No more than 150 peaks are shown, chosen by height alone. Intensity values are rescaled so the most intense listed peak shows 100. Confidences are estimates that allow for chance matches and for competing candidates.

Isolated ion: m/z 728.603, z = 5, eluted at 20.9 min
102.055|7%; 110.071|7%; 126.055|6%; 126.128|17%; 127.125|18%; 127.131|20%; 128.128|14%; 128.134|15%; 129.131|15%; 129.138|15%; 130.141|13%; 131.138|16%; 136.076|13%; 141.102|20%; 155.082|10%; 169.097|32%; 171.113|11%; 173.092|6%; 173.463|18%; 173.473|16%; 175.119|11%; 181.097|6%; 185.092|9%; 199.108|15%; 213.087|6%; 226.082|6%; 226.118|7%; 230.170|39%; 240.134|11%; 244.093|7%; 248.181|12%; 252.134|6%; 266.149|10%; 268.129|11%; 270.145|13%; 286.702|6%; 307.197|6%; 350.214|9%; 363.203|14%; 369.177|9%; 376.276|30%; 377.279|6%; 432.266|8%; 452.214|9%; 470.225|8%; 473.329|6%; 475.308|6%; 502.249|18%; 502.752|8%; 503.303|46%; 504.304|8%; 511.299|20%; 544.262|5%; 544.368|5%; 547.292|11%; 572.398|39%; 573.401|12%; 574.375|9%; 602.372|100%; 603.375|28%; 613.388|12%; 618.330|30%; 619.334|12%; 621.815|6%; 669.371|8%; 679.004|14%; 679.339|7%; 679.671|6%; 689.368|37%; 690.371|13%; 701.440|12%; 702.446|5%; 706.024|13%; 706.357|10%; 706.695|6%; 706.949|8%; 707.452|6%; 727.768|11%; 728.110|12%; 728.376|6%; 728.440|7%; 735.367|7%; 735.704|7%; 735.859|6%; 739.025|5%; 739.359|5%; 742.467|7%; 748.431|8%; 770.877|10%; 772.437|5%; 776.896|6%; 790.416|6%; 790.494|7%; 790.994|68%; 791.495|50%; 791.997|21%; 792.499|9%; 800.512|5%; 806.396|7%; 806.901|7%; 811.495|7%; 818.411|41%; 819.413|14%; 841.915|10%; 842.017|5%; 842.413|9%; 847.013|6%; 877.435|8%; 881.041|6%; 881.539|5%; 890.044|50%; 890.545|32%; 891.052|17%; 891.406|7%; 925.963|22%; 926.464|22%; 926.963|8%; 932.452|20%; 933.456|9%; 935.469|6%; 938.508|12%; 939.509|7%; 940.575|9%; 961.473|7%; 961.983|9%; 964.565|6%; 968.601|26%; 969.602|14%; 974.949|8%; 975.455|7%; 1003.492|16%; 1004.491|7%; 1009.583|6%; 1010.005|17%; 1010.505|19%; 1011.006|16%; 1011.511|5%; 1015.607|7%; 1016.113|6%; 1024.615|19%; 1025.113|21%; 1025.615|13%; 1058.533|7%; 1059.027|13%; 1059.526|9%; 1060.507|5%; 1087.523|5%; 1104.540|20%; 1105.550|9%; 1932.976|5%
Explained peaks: 376.276: y1, 572.398: y3, 286.702: y3^2, 701.440: y4, 800.512: y5, 968.601: y7, 706.949: y9^2, 742.467: y10^2, 790.994: y11^2, 890.044: y13^2, 940.575: y14^2, 1024.615: y16^2, 547.292: b3, 618.330: b4, 689.368: b5, 818.411: b6, 932.452: b7, 1003.492: b8, 1104.540: b9, 881.041: y13-H2O^2, 1015.607: y16-H2O^2, 1087.523: b9-NH3, 790.416: a6, 252.134: ATP-H2O internal, 270.145: ATP internal, 613.388: PASK[+229.1629] internal, 102.055: imm E, 230.170: tag ion, 126.128: tag reporter, 127.125: tag reporter, 127.131: tag reporter, 128.128: tag reporter, 128.134: tag reporter, 129.131: tag reporter, 129.138: tag reporter, 130.141: tag reporter, 131.138: tag reporter, 377.279: y1 isotope, 573.401: y3 isotope, 619.334: b4 isotope, 690.371: b5 isotope, 702.446: y4 isotope, 707.452: y9^2 isotope, 791.495: y11^2 isotope, 791.997: y11^2 2nd isotope, 792.499: y11^2 3rd isotope, 819.413: b6 isotope, 881.539: y13-H2O^2 isotope, 890.545: y13^2 isotope, 891.052: y13^2 2nd isotope, 933.456: b7 isotope, 969.602: y7 isotope, 1004.491: b8 isotope, 1016.113: y16-H2O^2 isotope, 1025.113: y16^2 isotope, 1025.615: y16^2 2nd isotope, 1105.550: b9 isotope
Proposed peptides:
  [+229.1629]-ESTAAENATPSTTTPATPTPASK[+229.1629]PAVEPVK[+229.1629] 0.99
Molecular formula: C150[13C]12H267N36[15N]3O54 | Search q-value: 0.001 | Species: Chaetomium thermophilum | Measured neutral mass: 3637.979 Da | Order not shown by the fragments: E1-T3, P10-T14, P15-A16, P18-T19, S22-K23, P24-A25, P28-V29

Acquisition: Organism of origin: Thermochaetoides thermophila. Conditions of this sample: strain: CGMCC 3.17990; material: mycelium; medium: CCM medium; time: 3 days growth; temperature: 30, 50 and 55 °C mixed in one TMT set; fraction: 1. Peptides were produced with trypsin as the protease. Run on Q Exactive Plus, fragmented with HCD.